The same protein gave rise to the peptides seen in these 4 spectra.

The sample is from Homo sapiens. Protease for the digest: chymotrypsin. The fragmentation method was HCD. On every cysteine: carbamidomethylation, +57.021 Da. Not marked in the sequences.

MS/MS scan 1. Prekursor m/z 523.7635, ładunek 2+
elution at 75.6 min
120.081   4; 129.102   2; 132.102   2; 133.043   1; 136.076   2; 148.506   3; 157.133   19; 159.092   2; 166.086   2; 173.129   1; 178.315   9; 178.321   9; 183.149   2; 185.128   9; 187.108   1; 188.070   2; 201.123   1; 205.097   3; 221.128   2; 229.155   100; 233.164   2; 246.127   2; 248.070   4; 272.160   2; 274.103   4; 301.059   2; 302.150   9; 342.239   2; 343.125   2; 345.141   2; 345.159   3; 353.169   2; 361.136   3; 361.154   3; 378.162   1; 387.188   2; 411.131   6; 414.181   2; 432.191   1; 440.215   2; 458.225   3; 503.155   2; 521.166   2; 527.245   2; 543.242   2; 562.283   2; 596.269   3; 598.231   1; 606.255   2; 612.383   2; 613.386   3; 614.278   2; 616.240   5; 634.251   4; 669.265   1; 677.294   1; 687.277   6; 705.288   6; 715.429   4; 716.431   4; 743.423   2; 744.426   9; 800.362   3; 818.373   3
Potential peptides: {"ALSGESCLPL": "99%"}
Annotation: 229.155: y2; 157.133: a2; 185.128: b2; 705.288: b7; 687.277: b7-H2O; 274.103: int(SGE); 248.070: int(SC); 818.373: b8; 361.136: int(SGES); 458.225: b5; 361.154: int(SCL); 800.362: b8-H2O; 272.160: b3; 440.215: b5-H2O; 342.239: y3; 387.188: int(LSGE); 132.102: y1; 527.245: b6-H2O; 677.294: a7; 201.123: int(LS); 133.043: C(cam) immonium; 173.129: int(LS-CO)

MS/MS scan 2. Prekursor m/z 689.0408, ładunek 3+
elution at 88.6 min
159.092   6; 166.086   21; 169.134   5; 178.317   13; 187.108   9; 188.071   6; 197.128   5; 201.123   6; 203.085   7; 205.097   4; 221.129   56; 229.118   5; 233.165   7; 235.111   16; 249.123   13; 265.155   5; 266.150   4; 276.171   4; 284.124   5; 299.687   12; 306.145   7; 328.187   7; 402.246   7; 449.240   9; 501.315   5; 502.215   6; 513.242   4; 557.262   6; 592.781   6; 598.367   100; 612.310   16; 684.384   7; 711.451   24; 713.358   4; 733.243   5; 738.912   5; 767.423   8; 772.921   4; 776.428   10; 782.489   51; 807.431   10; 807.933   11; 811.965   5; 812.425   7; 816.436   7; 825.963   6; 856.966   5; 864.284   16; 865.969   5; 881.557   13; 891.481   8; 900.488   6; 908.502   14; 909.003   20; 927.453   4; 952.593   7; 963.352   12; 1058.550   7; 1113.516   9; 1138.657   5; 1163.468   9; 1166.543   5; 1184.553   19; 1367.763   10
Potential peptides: {"AQGQQVTVDGEAVALPVAVGR": "99%"}
Annotation: 598.367: y6; 782.489: y8; 711.451: y7; 1184.553: b12; 612.310: b6; 881.557: y9; 299.687: y6^2; 1113.516: b11; 812.425: b8; 402.246: y4; 952.593: y10; 201.123: int(VT); 1138.657: y12; 1166.543: b12-H2O; 197.128: int(PV); 169.134: int(PV-CO); 501.315: y5; 513.242: b5; 927.453: b9; 713.358: b7

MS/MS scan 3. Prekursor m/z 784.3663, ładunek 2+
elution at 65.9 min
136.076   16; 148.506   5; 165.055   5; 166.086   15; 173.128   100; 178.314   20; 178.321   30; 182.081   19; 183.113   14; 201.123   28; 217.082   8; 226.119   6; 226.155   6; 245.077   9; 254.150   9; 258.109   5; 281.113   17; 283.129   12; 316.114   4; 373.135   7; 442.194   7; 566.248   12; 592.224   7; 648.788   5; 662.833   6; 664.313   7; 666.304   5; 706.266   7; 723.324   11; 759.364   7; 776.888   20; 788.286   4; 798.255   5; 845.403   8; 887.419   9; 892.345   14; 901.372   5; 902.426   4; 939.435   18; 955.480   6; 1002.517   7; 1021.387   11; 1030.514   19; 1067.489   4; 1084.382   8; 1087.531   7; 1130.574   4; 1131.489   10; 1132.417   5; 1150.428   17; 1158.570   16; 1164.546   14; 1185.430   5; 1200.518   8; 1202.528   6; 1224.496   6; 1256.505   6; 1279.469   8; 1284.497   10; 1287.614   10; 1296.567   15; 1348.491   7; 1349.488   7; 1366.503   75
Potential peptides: {"LSAPCHGPPLGAEN(deam)F": "99%"}
Annotation: 173.128: a2; 201.123: b2; 1030.514: b10; 281.113: y2; 1158.570: b12; 166.086: y1; 1296.567: y12; 183.113: b2-H2O; 723.324: b7; 1287.614: b13; 254.150: b3-H2O; 845.403: y8; 1002.517: a10; 1087.531: b11; 373.135: int(GAEN(deam)); 666.304: b6; 648.788: y12^2; 258.109: int(GAE); 902.426: y9; 1130.574: a12; 316.114: int(AEN(deam))

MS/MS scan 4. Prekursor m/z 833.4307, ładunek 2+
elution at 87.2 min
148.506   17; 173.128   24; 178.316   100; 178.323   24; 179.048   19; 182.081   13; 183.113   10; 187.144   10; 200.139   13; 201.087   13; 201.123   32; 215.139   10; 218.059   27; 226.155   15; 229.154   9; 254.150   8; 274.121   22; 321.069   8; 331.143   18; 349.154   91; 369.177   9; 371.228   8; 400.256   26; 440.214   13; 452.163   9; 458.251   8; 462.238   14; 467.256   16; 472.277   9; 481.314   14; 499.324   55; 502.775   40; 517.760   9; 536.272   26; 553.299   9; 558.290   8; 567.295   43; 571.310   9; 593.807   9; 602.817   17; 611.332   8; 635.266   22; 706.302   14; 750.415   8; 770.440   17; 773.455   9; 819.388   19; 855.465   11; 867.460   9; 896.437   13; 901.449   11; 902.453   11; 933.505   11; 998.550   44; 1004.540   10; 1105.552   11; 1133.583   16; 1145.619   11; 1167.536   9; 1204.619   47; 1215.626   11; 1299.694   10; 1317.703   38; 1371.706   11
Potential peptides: {"VTAKVPSSYAEALCGL": "99%"}
Annotation: 349.154: y3; 499.324: b5; 1204.619: b12; 567.295: b11^2; 502.775: b10^2; 1317.703: b13; 201.123: b2; 218.059: int(CG); 400.256: b4; 173.128: a2; 274.121: int(LC); 635.266: int(PSSYAE); 331.143: y3-H2O; 602.817: b12^2; 770.440: b8; 1133.583: b11; 467.256: b9^2; 481.314: b5-H2O; 462.238: y4; 200.139: int(AK); 201.087: int(AE); 933.505: b9; 1299.694: b13-H2O; 1004.540: b10; 183.113: b2-H2O; 593.807: b12-H2O^2; 1167.536: y11; 458.251: b9-H2O^2; 254.150: b3-H2O; 558.290: b11-H2O^2

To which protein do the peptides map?
IgGFc-binding protein (FCGBP, Q9Y6R7).